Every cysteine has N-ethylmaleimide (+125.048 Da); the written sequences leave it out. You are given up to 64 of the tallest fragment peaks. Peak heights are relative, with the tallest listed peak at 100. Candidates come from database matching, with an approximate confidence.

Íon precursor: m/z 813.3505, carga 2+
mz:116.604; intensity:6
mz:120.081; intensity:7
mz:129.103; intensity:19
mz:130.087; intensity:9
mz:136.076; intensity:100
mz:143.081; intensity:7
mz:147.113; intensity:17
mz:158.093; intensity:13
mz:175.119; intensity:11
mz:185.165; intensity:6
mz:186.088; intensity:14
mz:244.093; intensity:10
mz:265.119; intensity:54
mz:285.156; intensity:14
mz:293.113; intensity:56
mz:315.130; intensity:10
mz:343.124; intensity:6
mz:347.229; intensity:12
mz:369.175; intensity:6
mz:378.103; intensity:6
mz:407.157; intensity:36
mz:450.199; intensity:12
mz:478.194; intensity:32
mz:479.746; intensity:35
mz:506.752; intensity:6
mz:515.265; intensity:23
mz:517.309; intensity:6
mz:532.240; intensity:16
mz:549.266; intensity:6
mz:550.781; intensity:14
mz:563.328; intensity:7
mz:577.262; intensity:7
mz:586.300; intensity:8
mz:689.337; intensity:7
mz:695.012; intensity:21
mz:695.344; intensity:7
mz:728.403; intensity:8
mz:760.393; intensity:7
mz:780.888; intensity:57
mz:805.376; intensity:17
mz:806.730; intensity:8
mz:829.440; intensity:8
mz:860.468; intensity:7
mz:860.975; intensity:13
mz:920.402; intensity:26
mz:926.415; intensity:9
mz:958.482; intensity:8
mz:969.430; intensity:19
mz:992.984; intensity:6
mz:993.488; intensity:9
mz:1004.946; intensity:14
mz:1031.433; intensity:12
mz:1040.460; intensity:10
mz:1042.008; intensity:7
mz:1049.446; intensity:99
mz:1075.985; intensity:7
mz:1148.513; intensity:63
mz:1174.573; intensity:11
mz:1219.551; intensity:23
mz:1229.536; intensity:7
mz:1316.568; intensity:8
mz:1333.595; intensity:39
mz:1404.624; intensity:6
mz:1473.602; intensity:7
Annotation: y1 at 147.113, y3 at 347.229, y6 at 805.376, y7 at 920.402, y8 at 1049.446, y9 at 1148.513, y10 at 1219.551, y11 at 1333.595, b2 at 293.113, b3 at 407.157, b4 at 478.194, b5 at 577.262, y1-18 at 129.103, y1-17 at 130.087, y8-18 at 1031.433, y11-17 at 1316.568, a2 at 265.119, a4 at 450.199, a5 at 549.266, int NA-28 at 158.093, int NA at 186.088, int EN at 244.093, int NAV at 285.156, int ENA at 315.130, immonium Y at 136.076
Best hit: YENAVEDCTESLK
Estimated probability: 0.99
Other contenders: none found
Chemical formula: C68H104N16O28S; Calculated mass: 1624.6927 Da; Precursor mass error: -3.8 ppm; Source protein: SD10334p (unc-45, Q960B1); Protein's organism: Drosophila melanogaster; Stretches of unproven order: Y1-E2, C8-E10, S11-L12

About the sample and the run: Sample from Drosophila melanogaster. Sample details: strain: S2R+; material: cells; genotype: control knockdown (lacZ dsRNA). Proteolysis: trypsin. MS/MS on Q Exactive Plus, fragmentation by HCD.